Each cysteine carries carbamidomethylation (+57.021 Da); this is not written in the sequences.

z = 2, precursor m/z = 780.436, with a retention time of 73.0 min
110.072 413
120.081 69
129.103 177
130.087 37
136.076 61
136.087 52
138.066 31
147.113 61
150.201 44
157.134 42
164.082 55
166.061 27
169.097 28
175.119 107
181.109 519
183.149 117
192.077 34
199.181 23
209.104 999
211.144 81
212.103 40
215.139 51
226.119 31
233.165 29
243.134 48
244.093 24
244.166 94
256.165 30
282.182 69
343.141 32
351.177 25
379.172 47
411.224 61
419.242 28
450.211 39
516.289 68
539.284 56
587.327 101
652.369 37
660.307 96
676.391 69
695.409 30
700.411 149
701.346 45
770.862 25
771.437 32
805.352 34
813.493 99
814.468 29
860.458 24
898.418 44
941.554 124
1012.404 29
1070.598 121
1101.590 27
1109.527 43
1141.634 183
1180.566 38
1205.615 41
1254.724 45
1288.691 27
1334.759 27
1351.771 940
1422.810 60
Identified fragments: 175.119 y1+ +R, 516.289 y5+, 587.327 y6+ +A, 700.411 y7+ +L, 813.493 y8+ +I, 941.554 y9+ +Q, 1070.598 y10+ +E, 1141.634 y11+ +A, 1254.724 y12+ +L, 1351.771 y13+ +P, 676.391 y13++, 1422.810 y14+ +A, 209.104 b2+ +HA, 419.242 b4+ +PL, 860.458 b8+, 181.109 a2+, 771.437 p-H2O++, 169.097 AP internal, 183.149 PL-CO internal, 211.144 PL internal, 282.182 APL internal, 411.224 PLAE internal, 539.284 PLAEQ internal, 652.369 PLAEQI internal, 110.072 Imm-H
Suggested sequence: HAPLAEQILAGNAVR (confidence 99%)
Molecular formula: C68H114N22O20 | Explained intensity: 72% | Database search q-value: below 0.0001 | Precursor neutral mass: 1558.857 Da

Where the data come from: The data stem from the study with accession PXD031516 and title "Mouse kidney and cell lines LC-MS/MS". Biological source: Mus musculus. Tissue lysed, protein reduced/alkylated, digested (Trypsin/Lys-C on S-traps or LysN in urea), MCX/C18 cleanup; nanoLC C18 on Q Exactive Plus (top10 DDA) or EvoSep One with Orbitrap Fusion (DIA, 16 m/z windows). Digestion: trypsin. Fragmentation = HCD.